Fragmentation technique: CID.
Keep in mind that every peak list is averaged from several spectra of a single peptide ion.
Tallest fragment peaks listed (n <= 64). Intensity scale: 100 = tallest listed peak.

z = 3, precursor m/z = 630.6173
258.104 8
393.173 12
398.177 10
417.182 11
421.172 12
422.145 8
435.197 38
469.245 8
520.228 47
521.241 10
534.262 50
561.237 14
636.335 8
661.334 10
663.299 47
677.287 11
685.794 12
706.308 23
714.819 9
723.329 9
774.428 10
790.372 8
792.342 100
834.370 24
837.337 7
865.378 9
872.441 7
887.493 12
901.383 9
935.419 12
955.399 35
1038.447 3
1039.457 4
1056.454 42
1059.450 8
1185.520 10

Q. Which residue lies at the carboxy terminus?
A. Lysine, symbol K.

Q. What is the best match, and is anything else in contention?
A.
1. AGEYVWQTYEEVC[Carbamidomethyl]QK (high)

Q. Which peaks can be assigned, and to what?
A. {"b3": 258.104, "a4": 393.173, "y3-18": 417.182, "b4": 421.172, "internal YEE": 422.145, "y3": 435.197, "b5": 520.228, "y4": 534.262, "y5": 663.299, "y10-17^2+": 677.287, "y10^2+": 685.794, "b6": 706.308, "y6": 792.342, "b7": 834.370, "y14-17^2+": 901.383, "b8": 935.419, "y7": 955.399, "y8-18": 1038.447, "y8": 1056.454}

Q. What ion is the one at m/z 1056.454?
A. Ion y8 is the peak at m/z 1056.454: the last 8 residues (TYEEVCQK), charge 1+.